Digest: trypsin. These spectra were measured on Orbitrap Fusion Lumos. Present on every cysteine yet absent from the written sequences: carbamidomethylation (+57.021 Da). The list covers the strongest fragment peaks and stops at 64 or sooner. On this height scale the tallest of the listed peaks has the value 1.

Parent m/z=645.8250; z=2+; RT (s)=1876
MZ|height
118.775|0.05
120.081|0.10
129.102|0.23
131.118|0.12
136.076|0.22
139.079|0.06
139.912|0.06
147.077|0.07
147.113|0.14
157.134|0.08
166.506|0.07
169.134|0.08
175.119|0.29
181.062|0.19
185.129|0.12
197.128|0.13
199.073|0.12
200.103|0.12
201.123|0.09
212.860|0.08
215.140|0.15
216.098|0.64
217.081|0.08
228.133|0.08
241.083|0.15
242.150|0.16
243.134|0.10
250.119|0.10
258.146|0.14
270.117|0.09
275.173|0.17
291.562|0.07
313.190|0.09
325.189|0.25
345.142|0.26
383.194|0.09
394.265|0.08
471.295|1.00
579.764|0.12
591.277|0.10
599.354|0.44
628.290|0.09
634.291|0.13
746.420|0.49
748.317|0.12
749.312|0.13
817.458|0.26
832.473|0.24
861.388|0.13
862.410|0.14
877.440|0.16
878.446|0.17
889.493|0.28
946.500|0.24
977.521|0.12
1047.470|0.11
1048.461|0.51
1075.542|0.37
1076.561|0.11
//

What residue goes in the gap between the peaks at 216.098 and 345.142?
The distance between the peaks is 129.044, which fits the residue mass of glutamate (E), 129.043.

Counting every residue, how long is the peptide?
12 residues.

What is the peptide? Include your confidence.
1) SQEEAFGAPVQK (firm, 99%)

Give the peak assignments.
ion	m/z
imm F	120.081
y1-H2O	129.102
y1	147.113
int(PV-CO)	169.134
int(PV)	197.128
b2-NH3	199.073
b2	216.098
int(VQ)	228.133
y2-NH3	258.146
y2	275.173
int(PVQ)	325.189
b3	345.142
y4	471.295
y6	599.354
y7	746.420
b7	749.312
y8	817.458
y9	946.500
y10	1075.542

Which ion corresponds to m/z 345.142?
The peak at m/z 345.142 is the ion b3, which here means the first 3 residues (SQE), charge 1+.

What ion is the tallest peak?
The m/z 471.295 peak is y4, meaning the last 4 residues (PVQK), charge 1+.

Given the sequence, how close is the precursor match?
The calculated value is m/z 645.8199, and the resulting error is +7.9 ppm.

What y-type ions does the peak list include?
y1, y2, y4, y6, y7, y8, y9 and y10.